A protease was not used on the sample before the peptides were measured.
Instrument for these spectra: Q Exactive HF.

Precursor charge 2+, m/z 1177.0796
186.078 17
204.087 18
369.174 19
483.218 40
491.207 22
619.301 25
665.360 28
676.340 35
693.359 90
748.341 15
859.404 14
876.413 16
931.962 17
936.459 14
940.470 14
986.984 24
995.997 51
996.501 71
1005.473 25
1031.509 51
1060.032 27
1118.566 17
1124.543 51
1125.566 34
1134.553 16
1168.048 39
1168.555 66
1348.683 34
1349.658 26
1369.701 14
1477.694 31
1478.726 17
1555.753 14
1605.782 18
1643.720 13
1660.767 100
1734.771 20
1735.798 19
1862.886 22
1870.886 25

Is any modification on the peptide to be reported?
Reportable modification: yes; cyclisation to pyroglutamate on the N-terminus.

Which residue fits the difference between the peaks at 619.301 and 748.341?
Gap: 129.040 | Match: glutamate (E) | Residue mass: 129.043

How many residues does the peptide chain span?
Number of residues: 21.

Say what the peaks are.
491.207 -> y5; 619.301 -> y6; 748.341 -> y7; 876.413 -> y8; 1660.767 -> y15; 369.174 -> b3; 483.218 -> b4; 693.359 -> b6; 1134.553 -> b10; 1348.683 -> b12; 1605.782 -> b14; 931.962 -> b16^2; 995.997 -> b17^2; 1031.509 -> b18^2; 1060.032 -> b19^2; 1124.543 -> b20^2; 676.340 -> b6-NH3; 859.404 -> b15-NH3^2; 986.984 -> b17-H2O^2; 665.360 -> a6; 1168.048 -> precursor-H2O^2; 1168.555 -> precursor-NH3^2; 996.501 -> b17^2 13C

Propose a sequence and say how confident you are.
[Gln->pyro-Glu]-QEKNPLPSKETIEQEKQAGES
Assignment confidence: 0.99